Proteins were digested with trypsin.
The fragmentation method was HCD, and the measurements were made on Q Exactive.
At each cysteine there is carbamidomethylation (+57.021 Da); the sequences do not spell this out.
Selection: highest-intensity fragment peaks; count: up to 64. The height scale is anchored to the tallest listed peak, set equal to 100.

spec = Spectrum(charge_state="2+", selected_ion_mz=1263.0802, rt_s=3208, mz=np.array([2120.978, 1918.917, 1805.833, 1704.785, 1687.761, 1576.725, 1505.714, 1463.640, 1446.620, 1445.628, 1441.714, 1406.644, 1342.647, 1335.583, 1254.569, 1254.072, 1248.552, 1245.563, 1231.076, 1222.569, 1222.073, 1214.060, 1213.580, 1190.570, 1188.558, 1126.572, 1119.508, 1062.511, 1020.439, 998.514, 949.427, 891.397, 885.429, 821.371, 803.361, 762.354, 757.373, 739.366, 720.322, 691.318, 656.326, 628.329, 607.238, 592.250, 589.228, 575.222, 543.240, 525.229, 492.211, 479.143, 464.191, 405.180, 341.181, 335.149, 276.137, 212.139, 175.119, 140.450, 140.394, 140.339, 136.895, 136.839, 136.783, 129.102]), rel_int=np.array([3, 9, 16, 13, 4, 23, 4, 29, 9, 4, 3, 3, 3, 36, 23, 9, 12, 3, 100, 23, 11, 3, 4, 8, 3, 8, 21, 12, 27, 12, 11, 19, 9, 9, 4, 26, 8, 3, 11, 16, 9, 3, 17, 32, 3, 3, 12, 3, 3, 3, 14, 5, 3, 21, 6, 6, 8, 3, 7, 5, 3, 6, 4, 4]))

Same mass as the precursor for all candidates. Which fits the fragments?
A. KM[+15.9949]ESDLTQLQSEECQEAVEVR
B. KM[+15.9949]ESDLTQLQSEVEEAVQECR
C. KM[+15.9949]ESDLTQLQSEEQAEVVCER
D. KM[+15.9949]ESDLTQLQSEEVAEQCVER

Option B. Counting the matched b and y ions gives 20 for A, 28 for B, 21 for C and 22 for D.

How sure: very high
Fragment assignments: {"1231.076": "p-CH4SO++", "1335.583": "y(11)", "592.250": "y(4)", "1463.640": "y(12)", "1020.439": "y(8)", "762.354": "y(6)", "1576.725": "y(13)", "1254.569": "p-NH3++", "335.149": "y(2)", "1119.508": "y(9)", "891.397": "y(7)", "607.238": "b(5)", "691.318": "y(5)", "1805.833": "y(15)", "464.191": "y(3)", "1704.785": "y(14)", "1248.552": "y(10)", "543.240": "b(5)-CH4SO", "1062.511": "b(9)", "998.514": "b(9)-CH4SO", "949.427": "b(8)", "720.322": "b(6)", "1918.917": "y(16)", "885.429": "b(8)-CH4SO", "1254.072": "p-H2O++", "656.326": "b(6)-CH4SO", "821.371": "b(7)", "1446.620": "y(12)-NH3", "175.119": "y(1)", "1190.570": "b(10)", "1126.572": "b(10)-CH4SO", "757.373": "b(7)-CH4SO", "212.139": "b(2)-CH4SO", "276.137": "b(2)", "405.180": "b(3)", "1687.761": "y(14)-NH3", "1445.628": "y(12)-H2O", "1505.714": "b(13)", "803.361": "b(7)-H2O", "492.211": "b(4)", "341.181": "b(3)-CH4SO", "1406.644": "b(12)", "1342.647": "b(12)-CH4SO", "2120.978": "y(18)", "479.143": "int(M[+15.9949]ESD)", "1441.714": "b(13)-CH4SO", "589.228": "b(5)-H2O", "575.222": "y(4)-NH3"}